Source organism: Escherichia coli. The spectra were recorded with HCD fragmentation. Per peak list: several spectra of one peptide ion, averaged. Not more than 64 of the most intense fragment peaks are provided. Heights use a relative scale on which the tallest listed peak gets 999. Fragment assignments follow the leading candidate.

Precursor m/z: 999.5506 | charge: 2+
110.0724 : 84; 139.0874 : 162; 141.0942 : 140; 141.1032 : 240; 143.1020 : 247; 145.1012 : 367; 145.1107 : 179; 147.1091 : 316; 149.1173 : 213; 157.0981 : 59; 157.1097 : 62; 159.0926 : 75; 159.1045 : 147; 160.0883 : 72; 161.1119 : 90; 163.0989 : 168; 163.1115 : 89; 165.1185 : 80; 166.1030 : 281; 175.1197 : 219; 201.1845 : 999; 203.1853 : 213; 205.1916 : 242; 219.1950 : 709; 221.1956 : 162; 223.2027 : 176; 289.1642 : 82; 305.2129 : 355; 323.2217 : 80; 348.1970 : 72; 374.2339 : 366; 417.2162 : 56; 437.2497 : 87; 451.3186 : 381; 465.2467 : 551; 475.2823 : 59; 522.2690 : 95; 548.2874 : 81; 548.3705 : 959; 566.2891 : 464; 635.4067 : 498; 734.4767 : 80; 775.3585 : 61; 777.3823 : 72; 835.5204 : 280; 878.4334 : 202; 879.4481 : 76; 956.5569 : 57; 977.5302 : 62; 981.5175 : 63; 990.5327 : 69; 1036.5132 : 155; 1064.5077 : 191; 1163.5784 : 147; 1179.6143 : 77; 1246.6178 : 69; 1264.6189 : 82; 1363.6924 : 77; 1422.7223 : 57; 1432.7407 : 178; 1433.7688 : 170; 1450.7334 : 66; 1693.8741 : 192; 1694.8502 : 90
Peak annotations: 451.3186: y1, 548.3705: y2, 635.4067: y3, 734.4767: y4, 835.5204: y5, 465.2467: b1, 566.2891: b2, 777.3823: b4, 878.4334: b5, 1064.5077: b6, 1163.5784: b7, 1264.6189: b8, 1363.6924: b9, 1450.7334: b10, 548.2874: b2-H2O, 1246.6178: b8-H2O, 1432.7407: b10-H2O, 437.2497: a1, 1036.5132: a6, 1422.7223: a10, 990.5327: prec-H2O(2+), 159.0926: imm. W, 305.2129: whole tag, 879.4481: b5 isotope
Shortlist:
1) [iTRAQ8plex]-C[Carbamidomethyl]TPNTWVTVSPK[iTRAQ8plex] 99%
Molecular formula: C75[13C]14H144N22[15N]2O25S
Order not fixed by the main ion series: P3-N4